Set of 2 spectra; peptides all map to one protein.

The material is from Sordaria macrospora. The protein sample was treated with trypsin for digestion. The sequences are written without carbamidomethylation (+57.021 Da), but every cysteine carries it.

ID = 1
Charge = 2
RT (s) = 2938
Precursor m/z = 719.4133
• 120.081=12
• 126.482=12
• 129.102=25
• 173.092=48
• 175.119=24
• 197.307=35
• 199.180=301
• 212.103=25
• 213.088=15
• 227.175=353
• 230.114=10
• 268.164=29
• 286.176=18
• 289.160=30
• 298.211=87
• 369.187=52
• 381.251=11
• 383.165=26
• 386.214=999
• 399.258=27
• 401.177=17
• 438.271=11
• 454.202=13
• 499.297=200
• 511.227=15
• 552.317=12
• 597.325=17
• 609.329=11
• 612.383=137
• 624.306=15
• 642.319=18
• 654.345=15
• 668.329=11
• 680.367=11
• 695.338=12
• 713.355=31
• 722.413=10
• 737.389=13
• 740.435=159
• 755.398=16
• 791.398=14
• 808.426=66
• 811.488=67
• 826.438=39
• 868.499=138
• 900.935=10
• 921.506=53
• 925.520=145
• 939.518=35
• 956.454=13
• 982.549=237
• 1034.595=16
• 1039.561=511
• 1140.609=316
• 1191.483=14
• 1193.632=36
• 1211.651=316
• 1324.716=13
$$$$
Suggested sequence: LLATGGGGAQLLPGGR
Match confidence: 99%
Identified fragments: {"175.119": "y_1+ +R", "289.160": "y_3+ +GG", "386.214": "y_4+ +P", "499.297": "y_5+ +L", "612.383": "y_6+ +L", "740.435": "y_7+ +Q", "868.499": "y_9+ +GA", "925.520": "y_10+ +G", "982.549": "y_11+ +G", "1039.561": "y_12+ +G", "1140.609": "y_13+ +T", "1211.651": "y_14+ +A", "1324.716": "y_15+ +L", "227.175": "b_2+ +LL", "298.211": "b_3+ +A", "399.258": "b_4+ +T", "826.438": "b_10+", "939.518": "b_11+ +L", "369.187": "y_4-NH3+", "1193.632": "y_14-H2O+", "597.325": "y_14-H2O++", "381.251": "b_4-H2O+", "438.271": "b_5-H2O+", "552.317": "b_7-H2O+", "609.329": "b_8-H2O+", "680.367": "b_9-H2O+", "808.426": "b_10-H2O+", "921.506": "b_11-H2O+", "1034.595": "b_12-H2O+", "199.180": "a_2+", "173.092": "internal AT", "212.103": "internal PGG", "230.114": "internal ATG", "268.164": "internal LPG", "286.176": "internal LAT"}

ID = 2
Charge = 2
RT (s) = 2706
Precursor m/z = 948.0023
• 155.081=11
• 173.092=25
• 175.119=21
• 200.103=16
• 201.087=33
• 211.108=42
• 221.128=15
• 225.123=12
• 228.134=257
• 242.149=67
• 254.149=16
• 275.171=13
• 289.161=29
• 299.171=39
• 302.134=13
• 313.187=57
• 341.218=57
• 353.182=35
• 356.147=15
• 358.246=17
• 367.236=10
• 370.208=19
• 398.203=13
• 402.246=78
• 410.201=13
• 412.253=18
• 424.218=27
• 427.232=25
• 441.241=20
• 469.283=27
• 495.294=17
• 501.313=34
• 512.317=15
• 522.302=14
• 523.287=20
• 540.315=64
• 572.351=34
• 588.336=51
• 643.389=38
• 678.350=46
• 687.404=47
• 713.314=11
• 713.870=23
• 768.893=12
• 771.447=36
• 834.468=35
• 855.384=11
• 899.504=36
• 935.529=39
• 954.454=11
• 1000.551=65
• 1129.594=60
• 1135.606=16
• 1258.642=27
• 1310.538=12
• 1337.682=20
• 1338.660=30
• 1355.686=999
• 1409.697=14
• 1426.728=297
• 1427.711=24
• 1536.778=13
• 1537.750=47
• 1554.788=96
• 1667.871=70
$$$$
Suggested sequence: VQIQAPEETQQAAVLNR
Match confidence: 99%
Identified fragments: {"175.119": "y_1+ +R", "289.161": "y_2+ +N", "402.246": "y_3+ +L", "501.313": "y_4+ +V", "572.351": "y_5+ +A", "643.389": "y_6+ +A", "771.447": "y_7+ +Q", "899.504": "y_8+ +Q", "1000.551": "y_9+ +T", "1129.594": "y_10+ +E", "1258.642": "y_11+ +E", "1355.686": "y_12+ +P", "678.350": "y_12++", "1426.728": "y_13+ +A", "713.870": "y_13++", "1554.788": "y_14+ +Q", "1667.871": "y_15+ +I", "228.134": "b_2+ +VQ", "341.218": "b_3+ +I", "540.315": "b_5+ +QA", "1337.682": "y_12-H2O+", "1338.660": "y_12-NH3+", "1409.697": "y_13-NH3+", "1536.778": "y_14-H2O+", "1537.750": "y_14-NH3+", "768.893": "y_14-H2O++", "211.108": "b_2-NH3+", "522.302": "b_5-H2O+", "523.287": "b_5-NH3+", "512.317": "a_5+", "200.103": "internal QA", "242.149": "internal QI", "313.187": "internal IQA", "356.147": "internal PEE", "370.208": "internal QIQ", "713.314": "internal PEETQQ"}

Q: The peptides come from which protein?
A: B30.2/SPRY domain-containing protein (SMACR_07055, A0A8S8ZB98).

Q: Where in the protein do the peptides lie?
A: VQIQAPEETQQAAVLNR (49-65), LLATGGGGAQLLPGGR (557-572).

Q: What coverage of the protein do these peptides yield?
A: 33 of its 582 residues (6%).